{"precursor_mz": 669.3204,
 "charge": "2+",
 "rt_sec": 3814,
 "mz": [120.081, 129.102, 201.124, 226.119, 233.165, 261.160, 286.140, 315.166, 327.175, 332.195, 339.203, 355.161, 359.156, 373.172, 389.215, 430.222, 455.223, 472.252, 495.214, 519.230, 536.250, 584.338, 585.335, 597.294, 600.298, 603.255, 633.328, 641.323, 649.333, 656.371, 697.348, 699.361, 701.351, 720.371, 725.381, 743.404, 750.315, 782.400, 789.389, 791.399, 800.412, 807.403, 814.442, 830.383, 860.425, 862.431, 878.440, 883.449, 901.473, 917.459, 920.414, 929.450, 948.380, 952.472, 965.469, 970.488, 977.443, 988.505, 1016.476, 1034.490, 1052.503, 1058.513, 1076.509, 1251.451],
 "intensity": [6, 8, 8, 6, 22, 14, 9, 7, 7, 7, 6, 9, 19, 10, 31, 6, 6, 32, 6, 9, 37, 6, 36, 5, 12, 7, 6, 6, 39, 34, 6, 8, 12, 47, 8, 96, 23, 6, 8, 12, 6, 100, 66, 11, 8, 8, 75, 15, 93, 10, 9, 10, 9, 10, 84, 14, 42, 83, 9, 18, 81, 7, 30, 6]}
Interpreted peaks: 332.195 y3; 389.215 y4; 536.250 y5; 649.333 y6; 720.371 y7; 807.403 y8; 878.440 y9; 965.469 y10; 1052.503 y11; 286.140 b3; 373.172 b4; 129.102 y1-H2O; 201.124 y2-NH3; 315.166 y3-NH3; 472.252 y5-CH4SO; 585.335 y6-CH4SO; 656.371 y7-CH4SO; 743.404 y8-CH4SO; 789.389 y8-H2O; 814.442 y9-CH4SO; 860.425 y9-H2O; 901.473 y10-CH4SO; 988.505 y11-CH4SO; 1034.490 y11-H2O; 355.161 b4-H2O
Proposed sequence: GDLSSASAIM[Oxidation]GNAK
Confidence in the match: firm
Formula: C53H92N16O22S
Theoretical neutral mass: 1336.6293 Da
Share of listed intensity explained: 71%
Peptide ends: one end was not made by the enzyme

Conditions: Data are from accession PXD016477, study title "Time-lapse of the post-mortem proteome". Material from Mus musculus was analysed. Digestion enzyme: trypsin. What were the spectra measured on? Q Exactive.